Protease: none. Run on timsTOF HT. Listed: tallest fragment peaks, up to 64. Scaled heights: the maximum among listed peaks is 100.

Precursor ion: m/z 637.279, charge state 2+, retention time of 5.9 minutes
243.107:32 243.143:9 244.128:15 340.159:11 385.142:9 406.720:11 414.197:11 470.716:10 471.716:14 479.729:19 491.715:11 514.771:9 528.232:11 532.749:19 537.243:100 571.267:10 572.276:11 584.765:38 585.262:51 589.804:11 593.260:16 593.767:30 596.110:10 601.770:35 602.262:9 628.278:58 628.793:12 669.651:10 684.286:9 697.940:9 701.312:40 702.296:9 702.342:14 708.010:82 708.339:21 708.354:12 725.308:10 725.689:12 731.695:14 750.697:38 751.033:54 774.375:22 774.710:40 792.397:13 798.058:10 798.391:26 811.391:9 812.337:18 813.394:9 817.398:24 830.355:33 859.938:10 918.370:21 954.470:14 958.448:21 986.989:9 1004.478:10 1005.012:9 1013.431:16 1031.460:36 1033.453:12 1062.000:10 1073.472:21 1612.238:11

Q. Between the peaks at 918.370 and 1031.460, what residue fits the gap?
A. The gap amounts to 113.090; the matching residue is leucine or isoleucine (L/I) at residue mass 113.084.

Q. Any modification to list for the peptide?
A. Negative.

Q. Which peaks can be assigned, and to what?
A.
y2 243.107
int(DK) 244.128
y8-H2O(2+) 470.716
y8(2+) 479.729
y9-H2O(2+) 528.232
y9(2+) 537.243
y5 572.276
b10(2+) 584.765
b10(2+)+i 585.262
y10-NH3(2+) 593.260
y10(2+) 601.770
precursor-H2O(2+) 628.278
b6-H2O 684.286
y6 701.312
b6 702.296
y7-H2O 812.337
y7 830.355
b8 918.370
y8 958.448
b9-H2O 1013.431
b9 1031.460
y9 1073.472

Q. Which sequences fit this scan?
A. AEDKEEESLHS
Confidence: 0.99

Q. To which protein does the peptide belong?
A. Heat shock protein 75 kDa, mitochondrial (Trap1, Q9CQN1), residues 65 to 75.